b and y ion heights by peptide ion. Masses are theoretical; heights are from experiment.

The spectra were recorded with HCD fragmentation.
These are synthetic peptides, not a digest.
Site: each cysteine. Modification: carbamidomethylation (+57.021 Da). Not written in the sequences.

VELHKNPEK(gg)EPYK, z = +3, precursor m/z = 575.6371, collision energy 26
147.113 : 100 "y1"
229.118 : 500 "b2"
310.176 : 20 "y2"
342.202 : 40 "b3"
361.203 : 80 "b6++"
407.229 : 170 "y3"
409.730 : 20 "b7++"
474.251 : 210 "b8++"
479.261 : 70 "b4"
502.756 : 430 "y7++"
536.271 : 70 "y4"
559.777 : 50 "y8++"
595.320 : 80 "b9++"
607.356 : 70 "b5"
623.825 : 260 "y9++"
659.841 : 180 "b10++"
692.354 : 670 "y10++"
708.367 : 10 "b11++"
721.399 : 140 "b6"
748.896 : 1000 "y11++"
778.409 : 230 "y5"
789.899 : 190 "b12++"
813.418 : 310 "y12++"
907.452 : 20 "y6"
1004.505 : 130 "y7"
1118.548 : 60 "y8"
1246.643 : 20 "y9"

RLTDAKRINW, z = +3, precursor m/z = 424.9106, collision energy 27
205.097 : 120 "y1"
270.192 : 20 "b2"
319.140 : 20 "y2"
358.714 : 50 "y5++"
394.232 : 970 "y6++"
421.254 : 90 "b7++"
477.796 : 50 "b8++"
486.267 : 1000 "b4"
534.817 : 500 "b9++"
557.304 : 50 "b5"
588.325 : 100 "y4"
716.420 : 40 "y5"

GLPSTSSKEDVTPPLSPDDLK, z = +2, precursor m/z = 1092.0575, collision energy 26
260.197 : 333 "y2"
587.304 : 333 "y5"
674.336 : 222 "y6"
981.525 : 1000 "y9"
1007.005 : 889 "y19++"
1082.573 : 333 "y10"
1101.542 : 222 "b11"
1202.590 : 556 "b12"
1509.780 : 111 "b15"

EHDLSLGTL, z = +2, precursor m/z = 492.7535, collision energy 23
132.102 : 1000 "y1"
233.150 : 520 "y2"
267.109 : 130 "b2"
290.171 : 180 "y3"
348.172 : 10 "b6++"
376.682 : 90 "b7++"
382.136 : 70 "b3"
403.255 : 50 "y4"
427.206 : 270 "b8++"
490.287 : 30 "y5"
495.220 : 170 "b4"
582.252 : 250 "b5"
695.336 : 480 "b6"
752.357 : 920 "b7"
853.405 : 960 "b8"

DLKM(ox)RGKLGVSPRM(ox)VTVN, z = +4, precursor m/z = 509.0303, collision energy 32
133.061 : 1000 "y1"
229.118 : 30 "b2"
232.129 : 60 "y2"
401.229 : 50 "b11+++"
423.237 : 70 "b7++"
479.779 : 90 "b8++"
485.614 : 30 "b13+++"
509.771 : 50 "y9++"
534.625 : 110 "b14+++"
557.824 : 80 "b10++"
567.648 : 220 "b15+++"
601.340 : 700 "b11++"
602.334 : 90 "y16+++"
634.354 : 70 "b17+++"
660.350 : 20 "b5"
845.466 : 20 "b7"
850.969 : 30 "b15++"
901.492 : 110 "b16++"
902.998 : 10 "y16++"

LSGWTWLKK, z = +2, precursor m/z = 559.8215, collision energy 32
147.113 : 290 "y1"
201.123 : 470 "b2"
258.145 : 40 "b3"
275.208 : 340 "y2"
338.213 : 10 "y5++"
388.292 : 220 "y3"
431.253 : 120 "y6++"
444.224 : 40 "b4"
459.763 : 490 "y7++"
503.279 : 950 "y8++"
545.272 : 30 "b5"
574.371 : 300 "y4"
675.419 : 690 "y5"
731.351 : 90 "b6"
844.435 : 20 "b7"
861.498 : 190 "y6"
918.520 : 1000 "y7"
972.530 : 10 "b8"
1005.552 : 1000 "y8"

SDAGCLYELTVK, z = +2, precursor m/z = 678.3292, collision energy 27
147.113 : 170 "y1"
203.066 : 650 "b2"
246.181 : 120 "y2"
274.103 : 270 "b3"
331.125 : 150 "b4"
347.229 : 280 "y3"
460.313 : 210 "y4"
491.155 : 160 "b5"
513.270 : 170 "y8++"
541.781 : 30 "y9++"
577.300 : 110 "y10++"
589.356 : 360 "y5"
604.240 : 80 "b6"
634.813 : 20 "y11++"
752.419 : 1000 "y6"
767.303 : 30 "b7"
865.503 : 790 "y7"
896.345 : 30 "b8"
1009.430 : 30 "b9"
1025.534 : 390 "y8"
1082.555 : 720 "y9"
1110.477 : 10 "b10"
1153.592 : 290 "y10"
1268.619 : 10 "y11"

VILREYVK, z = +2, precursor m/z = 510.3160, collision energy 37
147.113 : 850 "y1"
213.160 : 270 "b2"
246.181 : 170 "y2"
306.197 : 40 "b5++"
326.244 : 20 "b3"
387.729 : 10 "b6++"
404.240 : 40 "y6++"
409.245 : 60 "y3"
460.782 : 160 "y7++"
482.345 : 150 "b4"
538.287 : 40 "y4"
611.388 : 490 "b5"
694.388 : 110 "y5"
774.451 : 1000 "b6"
807.472 : 790 "y6"
873.519 : 320 "b7"
920.556 : 290 "y7"